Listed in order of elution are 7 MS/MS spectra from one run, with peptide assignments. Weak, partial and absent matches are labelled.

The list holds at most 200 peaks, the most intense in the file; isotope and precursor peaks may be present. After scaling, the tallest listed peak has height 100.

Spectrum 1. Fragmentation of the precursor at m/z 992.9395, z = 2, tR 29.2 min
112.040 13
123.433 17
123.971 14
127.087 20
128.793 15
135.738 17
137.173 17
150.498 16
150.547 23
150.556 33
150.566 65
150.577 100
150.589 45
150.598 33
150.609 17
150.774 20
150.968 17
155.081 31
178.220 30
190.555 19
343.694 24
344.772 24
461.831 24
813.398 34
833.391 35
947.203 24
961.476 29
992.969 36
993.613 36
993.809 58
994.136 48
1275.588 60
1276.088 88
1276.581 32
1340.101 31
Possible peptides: no reliable match

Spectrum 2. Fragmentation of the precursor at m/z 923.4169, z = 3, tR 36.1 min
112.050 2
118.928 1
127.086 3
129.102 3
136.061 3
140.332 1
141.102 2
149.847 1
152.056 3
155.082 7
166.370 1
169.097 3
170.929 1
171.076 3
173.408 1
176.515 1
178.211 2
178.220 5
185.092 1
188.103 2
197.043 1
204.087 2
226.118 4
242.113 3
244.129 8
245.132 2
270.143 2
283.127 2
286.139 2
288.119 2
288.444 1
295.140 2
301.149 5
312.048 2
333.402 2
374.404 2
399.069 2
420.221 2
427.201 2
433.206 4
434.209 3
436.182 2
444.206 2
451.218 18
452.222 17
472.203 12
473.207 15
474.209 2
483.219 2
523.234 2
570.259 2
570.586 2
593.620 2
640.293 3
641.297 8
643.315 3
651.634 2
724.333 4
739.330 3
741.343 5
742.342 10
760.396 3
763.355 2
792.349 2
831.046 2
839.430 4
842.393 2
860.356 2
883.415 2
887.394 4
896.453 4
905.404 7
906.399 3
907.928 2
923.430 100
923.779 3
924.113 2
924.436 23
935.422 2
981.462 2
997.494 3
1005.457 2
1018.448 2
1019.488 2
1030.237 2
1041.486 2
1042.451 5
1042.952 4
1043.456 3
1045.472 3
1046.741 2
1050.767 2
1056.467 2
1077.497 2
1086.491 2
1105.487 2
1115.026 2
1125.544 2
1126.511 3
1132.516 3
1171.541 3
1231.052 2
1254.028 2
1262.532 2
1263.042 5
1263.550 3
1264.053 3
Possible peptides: no peptide assigned
A peptide near this m/z would explain some peaks: PSTGEPATY [z=1] - b2 185.092, y2 283.127, b3 286.139, y4 451.218, b5 472.203, b7 640.293, b8 741.343

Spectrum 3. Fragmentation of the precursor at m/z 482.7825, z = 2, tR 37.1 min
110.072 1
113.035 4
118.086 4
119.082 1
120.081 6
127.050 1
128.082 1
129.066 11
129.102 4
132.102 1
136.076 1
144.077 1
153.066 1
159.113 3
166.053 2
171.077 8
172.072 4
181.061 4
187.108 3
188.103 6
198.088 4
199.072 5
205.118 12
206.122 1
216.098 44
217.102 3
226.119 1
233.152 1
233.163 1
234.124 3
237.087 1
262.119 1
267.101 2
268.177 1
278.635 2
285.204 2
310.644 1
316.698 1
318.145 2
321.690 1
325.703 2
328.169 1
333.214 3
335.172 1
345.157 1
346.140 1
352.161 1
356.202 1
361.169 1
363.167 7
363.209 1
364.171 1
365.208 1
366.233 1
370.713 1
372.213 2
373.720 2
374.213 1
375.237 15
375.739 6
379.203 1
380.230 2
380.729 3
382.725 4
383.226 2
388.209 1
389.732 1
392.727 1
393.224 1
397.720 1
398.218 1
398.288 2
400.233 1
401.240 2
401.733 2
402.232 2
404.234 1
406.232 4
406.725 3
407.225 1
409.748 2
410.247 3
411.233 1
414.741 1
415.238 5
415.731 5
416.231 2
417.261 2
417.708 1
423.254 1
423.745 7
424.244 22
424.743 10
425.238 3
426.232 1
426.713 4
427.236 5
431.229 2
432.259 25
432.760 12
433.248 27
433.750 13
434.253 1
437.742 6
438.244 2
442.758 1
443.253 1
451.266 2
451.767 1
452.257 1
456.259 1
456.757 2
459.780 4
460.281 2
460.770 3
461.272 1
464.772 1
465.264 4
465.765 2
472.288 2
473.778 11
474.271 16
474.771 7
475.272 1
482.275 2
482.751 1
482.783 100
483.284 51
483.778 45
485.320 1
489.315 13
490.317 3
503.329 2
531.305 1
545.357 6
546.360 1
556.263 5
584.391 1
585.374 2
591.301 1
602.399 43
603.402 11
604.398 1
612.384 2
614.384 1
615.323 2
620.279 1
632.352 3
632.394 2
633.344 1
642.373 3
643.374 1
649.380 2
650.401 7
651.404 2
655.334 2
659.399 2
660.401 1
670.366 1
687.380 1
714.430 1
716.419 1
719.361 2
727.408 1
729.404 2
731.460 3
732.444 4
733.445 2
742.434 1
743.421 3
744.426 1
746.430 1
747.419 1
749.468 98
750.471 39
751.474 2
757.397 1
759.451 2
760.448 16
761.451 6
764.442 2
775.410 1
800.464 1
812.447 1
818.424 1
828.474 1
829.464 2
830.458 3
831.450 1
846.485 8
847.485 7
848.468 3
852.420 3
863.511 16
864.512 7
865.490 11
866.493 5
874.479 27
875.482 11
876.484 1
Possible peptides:
#1 TNFLRKSV	99%
Molecular formula: C43H73N13O12 | Residues whose order the peaks leave open: none
Assigned peaks:
  118.086 y1
  205.118 y2
  333.214 y3
  489.315 y4
  602.399 y5
  749.468 y6
  375.237 y6++
  863.511 y7
  432.259 y7++
  216.098 b2
  363.167 b3
  632.352 b5
  760.448 b6
  380.729 b6++
  424.244 b7++
  187.108 y2-H2O
  472.288 y4-NH3
  584.391 y5-H2O
  585.374 y5-NH3
  731.460 y6-H2O
  732.444 y6-NH3
  366.233 y6-H2O++
  846.485 y7-NH3
  423.254 y7-H2O++
  423.745 y7-NH3++
  198.088 b2-H2O
  199.072 b2-NH3
  345.157 b3-H2O
  346.140 b3-NH3
  615.323 b5-NH3
  742.434 b6-H2O
  743.421 b6-NH3
  372.213 b6-NH3++
  829.464 b7-H2O
  830.458 b7-NH3
  415.238 b7-H2O++
  415.731 b7-NH3++
  188.103 a2
  335.172 a3
  473.778 parent-H2O++
  474.271 parent-NH3++
  482.783 parent++
  234.124 internal NF-CO
  262.119 internal NF
  285.204 internal RK
  398.288 internal LRK
  417.261 internal FLR
  485.320 internal LRKS
  531.305 internal NFLR
  545.357 internal FLRK
  120.081 imm(F)
  206.122 y2 13C
  217.102 b2 13C
  364.171 b3 13C
  375.739 y6++ 13C
  416.231 b7-NH3++ 13C
  424.743 b7++ 13C
  432.760 y7++ 13C
  474.771 parent-NH3++ 13C
  475.272 parent-NH3++ 13C2
  483.284 parent++ 13C
  490.317 y4 13C
  546.360 internal FLRK 13C
  603.402 y5 13C
  733.445 y6-NH3 13C
  744.426 b6-NH3 13C
  750.471 y6 13C
  751.474 y6 13C2
  761.451 b6 13C
  847.485 y7-NH3 13C
  864.512 y7 13C

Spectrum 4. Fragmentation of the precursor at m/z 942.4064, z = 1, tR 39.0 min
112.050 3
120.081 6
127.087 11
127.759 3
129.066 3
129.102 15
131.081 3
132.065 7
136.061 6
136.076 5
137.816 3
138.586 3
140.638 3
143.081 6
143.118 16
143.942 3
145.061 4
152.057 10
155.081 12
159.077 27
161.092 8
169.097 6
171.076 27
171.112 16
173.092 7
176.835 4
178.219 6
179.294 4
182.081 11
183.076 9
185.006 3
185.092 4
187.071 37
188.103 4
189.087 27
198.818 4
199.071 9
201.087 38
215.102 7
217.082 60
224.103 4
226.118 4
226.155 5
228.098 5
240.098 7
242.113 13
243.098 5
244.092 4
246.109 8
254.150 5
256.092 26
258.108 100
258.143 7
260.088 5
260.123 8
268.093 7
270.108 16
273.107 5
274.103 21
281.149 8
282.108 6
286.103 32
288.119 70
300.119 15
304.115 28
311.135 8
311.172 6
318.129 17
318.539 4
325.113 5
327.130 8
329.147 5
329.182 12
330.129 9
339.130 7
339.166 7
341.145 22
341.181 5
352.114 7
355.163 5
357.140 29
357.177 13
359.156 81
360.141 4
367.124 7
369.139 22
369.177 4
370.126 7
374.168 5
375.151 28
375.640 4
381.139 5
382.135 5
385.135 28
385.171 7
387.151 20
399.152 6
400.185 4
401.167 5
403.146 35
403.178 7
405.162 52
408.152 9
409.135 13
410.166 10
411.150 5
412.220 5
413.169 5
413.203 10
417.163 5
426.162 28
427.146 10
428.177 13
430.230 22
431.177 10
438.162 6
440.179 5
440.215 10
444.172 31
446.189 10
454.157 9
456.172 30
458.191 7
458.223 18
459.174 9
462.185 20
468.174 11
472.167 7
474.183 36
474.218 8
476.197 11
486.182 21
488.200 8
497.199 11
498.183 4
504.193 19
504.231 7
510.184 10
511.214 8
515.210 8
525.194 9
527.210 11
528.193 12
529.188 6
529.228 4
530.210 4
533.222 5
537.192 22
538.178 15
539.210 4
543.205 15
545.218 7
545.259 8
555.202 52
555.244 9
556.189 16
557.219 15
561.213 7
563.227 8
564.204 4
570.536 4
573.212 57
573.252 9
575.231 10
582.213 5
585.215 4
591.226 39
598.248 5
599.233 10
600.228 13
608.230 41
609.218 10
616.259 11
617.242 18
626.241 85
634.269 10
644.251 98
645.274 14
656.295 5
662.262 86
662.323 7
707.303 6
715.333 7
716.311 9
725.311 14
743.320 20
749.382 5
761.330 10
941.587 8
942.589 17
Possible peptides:
#1 STDTGEAVY	99%
Molecular formula: C39H59N9O18 | Residues whose order the peaks leave open: S1-T2
Assigned peaks:
  182.081 y1
  281.149 y2
  189.087 b2
  304.115 b3
  405.162 b4
  462.185 b5
  591.226 b6
  662.262 b7
  761.330 b8
  387.151 b4-H2O
  444.172 b5-H2O
  573.212 b6-H2O
  644.251 b7-H2O
  743.320 b8-H2O
  161.092 a2
  563.227 a6
  634.269 a7
  240.098 internal GEA-H2O
  256.092 internal DTG-H2O
  258.108 internal GEA
  270.108 internal TGE-H2O
  274.103 internal DTG
  288.119 internal TGE
  300.119 internal TDT-H2O
  318.129 internal TDT
  357.177 internal GEAV
  359.156 internal TGEA
  375.151 internal TDTG
  403.146 internal DTGE
  136.076 imm(Y)

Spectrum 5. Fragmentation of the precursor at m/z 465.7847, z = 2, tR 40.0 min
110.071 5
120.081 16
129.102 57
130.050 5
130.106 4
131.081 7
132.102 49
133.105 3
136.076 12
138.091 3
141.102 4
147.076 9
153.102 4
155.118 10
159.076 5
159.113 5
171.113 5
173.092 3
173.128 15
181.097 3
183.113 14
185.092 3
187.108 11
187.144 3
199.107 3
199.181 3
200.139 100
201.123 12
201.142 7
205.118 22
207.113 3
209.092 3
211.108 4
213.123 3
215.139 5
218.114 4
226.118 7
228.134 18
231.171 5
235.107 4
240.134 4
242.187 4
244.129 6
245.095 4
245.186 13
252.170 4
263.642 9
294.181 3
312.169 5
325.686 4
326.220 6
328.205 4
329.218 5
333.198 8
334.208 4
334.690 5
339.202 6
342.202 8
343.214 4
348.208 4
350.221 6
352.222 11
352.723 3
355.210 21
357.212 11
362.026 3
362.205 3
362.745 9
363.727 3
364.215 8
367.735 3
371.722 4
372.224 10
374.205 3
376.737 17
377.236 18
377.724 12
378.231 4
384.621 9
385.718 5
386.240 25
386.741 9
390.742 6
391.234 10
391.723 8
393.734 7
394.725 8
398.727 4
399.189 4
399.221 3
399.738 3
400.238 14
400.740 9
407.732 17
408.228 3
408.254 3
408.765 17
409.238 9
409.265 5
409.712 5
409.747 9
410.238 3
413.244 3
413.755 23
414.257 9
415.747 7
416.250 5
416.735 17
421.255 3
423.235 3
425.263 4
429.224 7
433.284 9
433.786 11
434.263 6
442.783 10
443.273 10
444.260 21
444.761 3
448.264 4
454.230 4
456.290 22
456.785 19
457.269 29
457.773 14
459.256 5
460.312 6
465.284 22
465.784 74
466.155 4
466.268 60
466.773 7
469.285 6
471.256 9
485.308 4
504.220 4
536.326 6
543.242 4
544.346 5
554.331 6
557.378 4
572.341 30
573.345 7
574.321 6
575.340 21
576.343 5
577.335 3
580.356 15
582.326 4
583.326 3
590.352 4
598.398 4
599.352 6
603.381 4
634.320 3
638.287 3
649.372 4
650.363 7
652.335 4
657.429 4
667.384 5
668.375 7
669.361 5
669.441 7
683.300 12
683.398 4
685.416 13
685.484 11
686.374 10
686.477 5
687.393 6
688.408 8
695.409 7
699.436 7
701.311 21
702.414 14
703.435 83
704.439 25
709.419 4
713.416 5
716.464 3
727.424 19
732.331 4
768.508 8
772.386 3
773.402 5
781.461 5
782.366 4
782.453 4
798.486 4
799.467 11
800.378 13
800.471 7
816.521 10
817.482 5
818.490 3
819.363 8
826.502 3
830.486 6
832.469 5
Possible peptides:
#1 NLKDKSLI	95%
Molecular formula: C41H75N11O13 | Residues whose order the peaks leave open: none
Assigned peaks:
  132.102 y1
  245.186 y2
  460.312 y4
  575.340 y5
  703.435 y6
  352.222 y6++
  816.521 y7
  408.765 y7++
  228.134 b2
  471.256 b4
  599.352 b5
  799.467 b7
  400.238 b7++
  343.214 y6-H2O++
  211.108 b2-NH3
  339.202 b3-NH3
  454.230 b4-NH3
  582.326 b5-NH3
  668.375 b6-H2O
  669.361 b6-NH3
  334.690 b6-H2O++
  781.461 b7-H2O
  391.234 b7-H2O++
  391.723 b7-NH3++
  200.139 a2
  457.269 parent-NH3++
  465.784 parent++
  329.218 internal KSL
  357.212 internal LKD
  372.224 internal KDK
  459.256 internal KDKS
  485.308 internal LKDK
  133.105 y1 13C
  201.142 a2 13C
  352.723 y6++ 13C
  400.740 b7++ 13C
  409.265 y7++ 13C
  457.773 parent-NH3++ 13C
  576.343 y5 13C
  583.326 b5-NH3 13C
  704.439 y6 13C
  800.471 b7 13C
Probable second peptide in the scan: TPRPKFSV [z=2] - b2 199.107, y2 205.118, b3 355.210, y5 577.335, b5 580.356, b6 727.424, y7 830.486

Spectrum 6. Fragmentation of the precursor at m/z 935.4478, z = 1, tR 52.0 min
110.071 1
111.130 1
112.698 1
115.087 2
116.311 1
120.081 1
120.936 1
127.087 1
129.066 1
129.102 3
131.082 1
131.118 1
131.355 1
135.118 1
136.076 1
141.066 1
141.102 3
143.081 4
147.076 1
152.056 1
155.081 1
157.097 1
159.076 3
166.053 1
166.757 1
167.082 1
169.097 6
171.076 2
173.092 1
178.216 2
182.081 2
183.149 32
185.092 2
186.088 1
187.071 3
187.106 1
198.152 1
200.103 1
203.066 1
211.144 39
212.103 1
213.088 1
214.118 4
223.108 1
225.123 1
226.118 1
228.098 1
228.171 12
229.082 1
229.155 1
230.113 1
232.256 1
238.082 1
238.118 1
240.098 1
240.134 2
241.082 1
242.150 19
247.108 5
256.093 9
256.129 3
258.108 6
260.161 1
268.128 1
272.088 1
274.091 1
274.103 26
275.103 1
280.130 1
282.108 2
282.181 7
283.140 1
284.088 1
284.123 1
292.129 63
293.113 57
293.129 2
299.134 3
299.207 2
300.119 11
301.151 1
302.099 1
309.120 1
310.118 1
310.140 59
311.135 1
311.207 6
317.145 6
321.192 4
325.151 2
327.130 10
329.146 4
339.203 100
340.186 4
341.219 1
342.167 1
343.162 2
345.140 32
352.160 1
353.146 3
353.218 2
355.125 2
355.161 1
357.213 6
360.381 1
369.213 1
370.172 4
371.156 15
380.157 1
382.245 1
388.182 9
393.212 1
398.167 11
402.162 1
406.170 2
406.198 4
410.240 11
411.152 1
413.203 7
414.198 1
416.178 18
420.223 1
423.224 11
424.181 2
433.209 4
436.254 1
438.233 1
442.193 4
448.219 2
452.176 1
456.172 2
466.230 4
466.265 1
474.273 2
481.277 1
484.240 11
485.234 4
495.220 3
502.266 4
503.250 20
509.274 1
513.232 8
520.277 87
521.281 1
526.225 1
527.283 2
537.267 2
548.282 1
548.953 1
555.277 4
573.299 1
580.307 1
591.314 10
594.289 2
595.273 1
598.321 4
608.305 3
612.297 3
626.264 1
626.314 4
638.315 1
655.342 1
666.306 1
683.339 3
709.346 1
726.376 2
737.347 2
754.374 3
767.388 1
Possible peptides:
#1 ASDAAPLQY	99%
Molecular formula: C41H62N10O15 | Residues whose order the peaks leave open: A1-S2
Assigned peaks:
  182.081 y1
  310.140 y2
  423.224 y3
  520.277 y4
  591.314 y5
  159.076 b2
  274.103 b3
  345.140 b4
  416.178 b5
  513.232 b6
  626.314 b7
  754.374 b8
  292.129 y2-H2O
  502.266 y4-H2O
  503.250 y4-NH3
  327.130 b4-H2O
  398.167 b5-H2O
  495.220 b6-H2O
  608.305 b7-H2O
  737.347 b8-NH3
  131.082 a2
  317.145 a4
  388.182 a5
  485.234 a6
  598.321 a7
  726.376 a8
  240.134 internal AAP
  258.108 internal DAA
  282.181 internal APL
  339.203 internal PLQ
  353.218 internal AAPL
  355.161 internal DAAP
  410.240 internal APLQ
  136.076 imm(Y)
  521.281 y4 13C

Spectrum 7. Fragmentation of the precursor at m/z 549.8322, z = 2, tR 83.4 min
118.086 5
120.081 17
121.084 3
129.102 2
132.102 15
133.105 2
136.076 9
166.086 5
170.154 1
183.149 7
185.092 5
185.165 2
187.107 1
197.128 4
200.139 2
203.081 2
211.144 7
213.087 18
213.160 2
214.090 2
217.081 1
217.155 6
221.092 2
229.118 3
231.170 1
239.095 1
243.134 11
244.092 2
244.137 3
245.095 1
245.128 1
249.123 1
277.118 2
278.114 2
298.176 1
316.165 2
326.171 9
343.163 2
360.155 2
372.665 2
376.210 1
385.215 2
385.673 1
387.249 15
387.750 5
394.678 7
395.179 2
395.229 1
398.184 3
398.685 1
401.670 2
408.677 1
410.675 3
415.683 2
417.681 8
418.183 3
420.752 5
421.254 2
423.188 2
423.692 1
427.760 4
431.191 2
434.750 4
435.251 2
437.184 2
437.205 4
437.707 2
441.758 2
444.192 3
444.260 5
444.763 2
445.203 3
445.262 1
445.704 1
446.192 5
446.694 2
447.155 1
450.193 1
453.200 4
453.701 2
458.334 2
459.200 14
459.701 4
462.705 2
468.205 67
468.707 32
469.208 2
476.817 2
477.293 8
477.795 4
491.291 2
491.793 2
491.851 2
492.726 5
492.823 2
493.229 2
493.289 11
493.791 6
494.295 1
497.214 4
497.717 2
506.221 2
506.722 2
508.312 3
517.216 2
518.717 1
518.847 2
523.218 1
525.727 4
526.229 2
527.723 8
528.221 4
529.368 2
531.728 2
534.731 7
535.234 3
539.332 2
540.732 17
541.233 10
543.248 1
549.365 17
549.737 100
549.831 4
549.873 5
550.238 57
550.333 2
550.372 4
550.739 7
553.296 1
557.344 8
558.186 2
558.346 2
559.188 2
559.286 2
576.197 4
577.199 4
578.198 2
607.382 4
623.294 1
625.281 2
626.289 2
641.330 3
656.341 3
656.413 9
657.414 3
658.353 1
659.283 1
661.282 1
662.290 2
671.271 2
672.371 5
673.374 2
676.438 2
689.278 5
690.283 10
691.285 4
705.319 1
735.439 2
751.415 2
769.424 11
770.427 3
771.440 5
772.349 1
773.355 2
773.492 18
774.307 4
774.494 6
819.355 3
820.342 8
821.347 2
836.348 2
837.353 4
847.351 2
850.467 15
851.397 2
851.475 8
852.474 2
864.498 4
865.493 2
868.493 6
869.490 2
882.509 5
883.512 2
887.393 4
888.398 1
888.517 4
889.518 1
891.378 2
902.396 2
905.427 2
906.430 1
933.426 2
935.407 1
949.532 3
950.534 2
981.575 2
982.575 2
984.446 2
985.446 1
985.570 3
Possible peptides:
#1 LPDPFAKIVV	99%
Molecular formula: C54H87N11O13 | Residues whose order the peaks leave open: none
Assigned peaks:
  118.086 y1
  217.155 y2
  458.334 y4
  529.368 y5
  676.438 y6
  773.492 y7
  387.249 y7++
  888.517 y8
  985.570 y9
  493.289 y9++
  211.144 b2
  326.171 b3
  641.330 b6
  769.424 b7
  385.215 b7++
  882.509 b8
  441.758 b8++
  981.575 b9
  491.291 b9++
  751.415 b7-H2O
  376.210 b7-H2O++
  864.498 b8-H2O
  183.149 a2
  298.176 a3
  549.831 parent++
  316.165 internal PFA
  360.155 internal DPF
  431.191 internal DPFA
  444.260 internal PFAK
  557.344 internal PFAKI
  656.341 internal PDPFAK
  656.413 internal PFAKIV
  120.081 imm(F)
  121.084 imm(F) 13C
  387.750 y7++ 13C
  445.262 internal PFAK 13C
  491.793 b9++ 13C
  493.791 y9++ 13C
  494.295 y9++ 13C2
  550.333 parent++ 13C
  558.346 internal PFAKI 13C
  657.414 internal PFAKIV 13C
  770.427 b7 13C
  774.494 y7 13C
  883.512 b8 13C
  889.518 y8 13C
  982.575 b9 13C
Probable second peptide in the scan: M[Oxidation]PDSELFEL [z=2] - y1 132.102, b2 245.095, b4 447.155, b5 576.197, b6 689.278, b7 836.348

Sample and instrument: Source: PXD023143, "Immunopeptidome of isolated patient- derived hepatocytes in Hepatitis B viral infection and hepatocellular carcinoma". The sample was taken from Homo sapiens. Experimental condition: extract: HLA-I bound peptides (immunoprecipitation). The peptides were analyzed without enzymatic digestion. Precursors were fragmented using HCD; instrument: Orbitrap Fusion Lumos.